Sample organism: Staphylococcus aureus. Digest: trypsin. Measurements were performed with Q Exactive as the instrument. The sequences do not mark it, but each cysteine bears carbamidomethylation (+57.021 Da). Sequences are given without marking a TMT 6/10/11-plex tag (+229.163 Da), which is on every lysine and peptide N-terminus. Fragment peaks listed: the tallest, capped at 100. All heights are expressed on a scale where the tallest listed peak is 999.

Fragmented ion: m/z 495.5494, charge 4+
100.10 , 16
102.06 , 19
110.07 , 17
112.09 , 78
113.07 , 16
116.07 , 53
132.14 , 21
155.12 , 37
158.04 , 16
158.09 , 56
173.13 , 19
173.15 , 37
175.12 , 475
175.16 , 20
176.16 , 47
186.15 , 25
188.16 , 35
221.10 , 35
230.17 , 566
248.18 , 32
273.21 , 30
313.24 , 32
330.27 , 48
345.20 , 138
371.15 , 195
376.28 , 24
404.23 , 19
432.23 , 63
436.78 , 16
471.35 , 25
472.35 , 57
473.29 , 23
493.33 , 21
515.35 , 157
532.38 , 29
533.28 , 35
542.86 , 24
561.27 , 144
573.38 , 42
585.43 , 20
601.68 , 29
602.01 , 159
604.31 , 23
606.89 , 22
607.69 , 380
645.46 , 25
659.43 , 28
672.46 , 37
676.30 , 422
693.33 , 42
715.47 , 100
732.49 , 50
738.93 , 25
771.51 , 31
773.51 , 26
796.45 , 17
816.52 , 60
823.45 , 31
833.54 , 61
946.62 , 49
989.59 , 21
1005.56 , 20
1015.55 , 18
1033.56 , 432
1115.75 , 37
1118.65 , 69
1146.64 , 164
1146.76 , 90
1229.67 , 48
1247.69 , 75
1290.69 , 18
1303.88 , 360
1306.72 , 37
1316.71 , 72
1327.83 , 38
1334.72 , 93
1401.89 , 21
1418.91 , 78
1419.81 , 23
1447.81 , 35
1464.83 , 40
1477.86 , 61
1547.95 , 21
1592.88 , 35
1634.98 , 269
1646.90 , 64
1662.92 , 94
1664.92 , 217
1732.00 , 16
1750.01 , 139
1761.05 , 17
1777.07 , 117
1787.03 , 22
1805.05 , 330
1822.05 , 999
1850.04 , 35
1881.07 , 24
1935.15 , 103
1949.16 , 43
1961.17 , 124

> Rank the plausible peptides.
{"DSEDKLTSIKR": "very high, 99%"}

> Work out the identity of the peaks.
102.06 -> Imm-E | 112.09 -> Imm-R-NH3 | 158.09 -> y1-NH3 | 175.12 -> y1 | 230.17 -> cleaved tag | 345.20 -> b1 | 404.23 -> a2 | 432.23 -> b2 | 471.35 -> int(KL) | 473.29 -> int(DK) | 515.35 -> y2-NH3 | 532.38 -> y2 | 533.28 -> a3 | 561.27 -> b3 | 645.46 -> y3 | 659.43 -> int(KLTS) | 676.30 -> b4 | 715.47 -> y4-NH3 | 732.49 -> y4 | 816.52 -> y5-NH3 | 833.54 -> y5 | 946.62 -> y6 | 1005.56 -> a5 | 1015.55 -> b5-H2O | 1033.56 -> b5 | 1118.65 -> a6 | 1146.64 -> b6 | 1229.67 -> b7-H2O | 1247.69 -> b7 | 1303.88 -> y7 | 1306.72 -> a8 | 1316.71 -> b8-H2O | 1334.72 -> b8 | 1401.89 -> y8-NH3 | 1418.91 -> y8 | 1419.81 -> a9 | 1447.81 -> b9 | 1547.95 -> y9 | 1634.98 -> y10

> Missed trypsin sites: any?
The sequence shows 2: after K5 and K10.

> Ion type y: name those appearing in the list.
y1, y2, y3, y4, y5, y6, y7, y8, y9 and y10.